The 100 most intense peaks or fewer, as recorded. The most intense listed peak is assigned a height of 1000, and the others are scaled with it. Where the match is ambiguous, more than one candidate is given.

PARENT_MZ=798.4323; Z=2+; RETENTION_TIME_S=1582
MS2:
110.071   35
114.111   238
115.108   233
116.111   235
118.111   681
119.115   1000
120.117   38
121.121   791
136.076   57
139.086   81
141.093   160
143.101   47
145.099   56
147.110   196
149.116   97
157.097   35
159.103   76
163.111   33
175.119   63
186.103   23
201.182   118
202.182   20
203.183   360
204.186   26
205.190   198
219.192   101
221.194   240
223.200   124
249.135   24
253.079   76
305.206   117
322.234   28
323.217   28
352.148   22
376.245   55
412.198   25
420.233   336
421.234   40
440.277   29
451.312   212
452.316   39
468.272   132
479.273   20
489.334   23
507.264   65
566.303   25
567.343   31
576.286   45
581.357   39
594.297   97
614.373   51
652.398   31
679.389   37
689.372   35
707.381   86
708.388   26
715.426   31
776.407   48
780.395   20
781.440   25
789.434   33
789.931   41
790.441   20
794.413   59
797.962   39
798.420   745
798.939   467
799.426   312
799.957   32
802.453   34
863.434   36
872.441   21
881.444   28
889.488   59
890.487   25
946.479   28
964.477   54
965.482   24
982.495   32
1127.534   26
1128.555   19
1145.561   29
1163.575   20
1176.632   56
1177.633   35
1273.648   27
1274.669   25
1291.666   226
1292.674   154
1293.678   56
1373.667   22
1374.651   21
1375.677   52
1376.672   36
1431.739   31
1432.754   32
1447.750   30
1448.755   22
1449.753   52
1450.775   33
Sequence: (+304.21)-DSSLSSTYK(+304.21) (very high)
Chemical formula: C55[13C]14H114N16[15N]2O24
Theoretical neutral mass: 1594.8664 Da
Bonds covered: 8 of 8
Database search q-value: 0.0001
Precursor neutral mass: 1594.850 Da
Order not fixed by the main ion series: none
Ions assigned:
- 114.111: reporter
- 115.108: reporter
- 116.111: reporter
- 118.111: reporter
- 119.115: reporter
- 120.117: reporter
- 121.121: reporter
- 136.076: immonium Y
- 352.148: int. STY
- 420.233: b1
- 421.234: b1 13C
- 451.312: y1
- 452.316: y1 13C
- 479.273: a2
- 507.264: b2
- 566.303: a3
- 576.286: b3-18
- 594.297: b3
- 614.373: y2
- 679.389: a4
- 689.372: b4-18
- 707.381: b4
- 708.388: b4 13C
- 715.426: y3
- 776.407: b5-18
- 789.434: prec-18(2+)
- 789.931: prec-17(2+)
- 794.413: b5
- 802.453: y4
- 863.434: b6-18
- 881.444: b6
- 889.488: y5
- 890.487: y5 13C
- 964.477: b7-18
- 965.482: b7-18 13C
- 982.495: b7
- 1127.534: b8-18
- 1145.561: b8
- 1176.632: y8
- 1177.633: y8 13C

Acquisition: Sample source (organism): Penaeus vannamei. Conditions of this sample: material: hepatopancreas; treatment: white spot syndrome virus infection; time: 12 h post infection. Enzyme: trypsin. Instrument of acquisition: Q Exactive HF.